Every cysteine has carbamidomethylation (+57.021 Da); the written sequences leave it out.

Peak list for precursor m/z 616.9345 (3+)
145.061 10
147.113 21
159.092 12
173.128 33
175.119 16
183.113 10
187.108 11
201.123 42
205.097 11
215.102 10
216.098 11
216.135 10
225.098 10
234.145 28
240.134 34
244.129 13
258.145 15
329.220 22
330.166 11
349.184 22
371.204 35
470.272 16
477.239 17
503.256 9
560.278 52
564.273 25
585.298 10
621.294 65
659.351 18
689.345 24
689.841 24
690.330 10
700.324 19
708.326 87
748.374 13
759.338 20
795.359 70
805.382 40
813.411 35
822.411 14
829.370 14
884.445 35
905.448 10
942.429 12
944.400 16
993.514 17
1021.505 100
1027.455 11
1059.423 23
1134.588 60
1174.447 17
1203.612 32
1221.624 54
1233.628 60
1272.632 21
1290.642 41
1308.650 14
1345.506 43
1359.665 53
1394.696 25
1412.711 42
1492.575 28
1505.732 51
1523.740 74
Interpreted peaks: y1 +K = 147.113; y2 +S = 234.145; y3 +H = 371.204; y4 +V = 470.272; y5 +D = 585.298; y6 +D = 700.324; y7 +E = 829.370; y8 +D = 944.400; y9 +D = 1059.423; y10 +D = 1174.447; y12 +GN = 1345.506; y13 +F = 1492.575; b2 +LS = 201.123; b3 +G = 258.145; y2-H2O = 216.135; b2-H2O = 183.113; b3-H2O = 240.134; a2 = 173.128; internal SGV = 244.129
Proposed sequence: LSGVFGNDDDEDDVHSK
Assignment confidence: 99%
PTMs: none | Formula: C76H113N21O33 | Calculated monoisotopic mass: 1847.7810 Da | Error: +0.4 ppm | Explained intensity: 24% | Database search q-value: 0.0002 | Source protein: RRM domain-containing protein (rbm-25, H2L2D0) | Residues: 561-577 | Taxon: Caenorhabditis elegans | Precursor neutral mass: 1847.782 Da | Order not shown by the fragments: L1-S2, G6-N7

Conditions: The sample comes from Caenorhabditis elegans. RNA pulldown study to find proteins that read 5-methylcytosine (m5C) and its oxidised derivatives (hm5C, hm5Cm, f5C) in C. elegans. Biotinylated RNA baits carrying modified cytosines in single-strand, double-strand and loop contexts were incubated with whole-worm lysates from gravid adults, with beads-only and unmodified-C baits as controls, in biological triplicate. Sample conditions: material: whole worm lysate, RNA bait pulldown; time: gravid adult; medium: NGM plates with E. coli HB101. Digested with trypsin. Note that the instrument was Q Exactive. The software merged each recognised isotope cluster into one peak at charge 1.